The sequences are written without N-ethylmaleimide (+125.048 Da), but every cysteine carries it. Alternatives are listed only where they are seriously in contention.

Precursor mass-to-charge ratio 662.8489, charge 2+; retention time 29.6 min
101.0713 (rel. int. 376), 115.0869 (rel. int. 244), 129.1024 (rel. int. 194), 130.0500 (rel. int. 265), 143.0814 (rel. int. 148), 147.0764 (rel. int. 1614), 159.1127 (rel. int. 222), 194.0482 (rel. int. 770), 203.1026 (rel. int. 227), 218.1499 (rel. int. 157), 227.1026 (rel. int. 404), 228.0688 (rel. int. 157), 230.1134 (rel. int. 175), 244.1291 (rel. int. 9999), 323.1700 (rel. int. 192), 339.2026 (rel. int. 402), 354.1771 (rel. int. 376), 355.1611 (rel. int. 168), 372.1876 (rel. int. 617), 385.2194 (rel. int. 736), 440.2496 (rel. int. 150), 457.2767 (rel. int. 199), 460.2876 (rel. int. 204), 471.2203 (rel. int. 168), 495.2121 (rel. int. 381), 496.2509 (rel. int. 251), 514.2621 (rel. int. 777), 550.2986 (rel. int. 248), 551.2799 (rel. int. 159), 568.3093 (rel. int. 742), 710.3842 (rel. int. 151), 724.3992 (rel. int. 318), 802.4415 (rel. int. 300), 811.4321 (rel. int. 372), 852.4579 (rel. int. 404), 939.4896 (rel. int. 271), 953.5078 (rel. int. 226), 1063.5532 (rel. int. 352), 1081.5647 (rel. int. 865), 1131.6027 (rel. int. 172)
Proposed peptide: AAK(gg)EPLQTQPQ
How sure: firm
Mods: a diglycine remnant of ubiquitin on K3
Chemical formula: C56H93N17O20
Mass error: +3.7 ppm
Matched intensity: 83%
Bond coverage: 8 of 10
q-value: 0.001
Precursor neutral mass: 1323.683 Da
Peptide ends: one end was not made by the enzyme
Stretches of unproven order: P5-L6
Fragment matches: imm. Q 101.07 | a2 115.09 | y1-NH3 130.05 | b2 143.08 | y1 147.08 | y2-NH3 227.10 | int. QT 230.11 | y2 244.13 | int. PLQ 339.20 | y3-H2O 354.18 | y3-NH3 355.16 | y3 372.19 | b3 385.22 | int. PLQT 440.25 | b4-H2O 496.25 | b4 514.26 | int. PLQTQ 568.31 | b6 724.40 | y7 811.43 | b7 852.46 | b8 953.51 | b9-H2O 1063.55 | b9 1081.56

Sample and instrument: The sample analysed here came from Caenorhabditis elegans. Sample conditions: material: whole worms; genotype: wild type; time: day 5 of adulthood; extract: diGly (K-ε-GG) peptide enrichment; treatment: rpn-6 RNAi. Proteolytic enzyme: trypsin. Mass spectrometer: Q Exactive HF. Fragmentation method: HCD.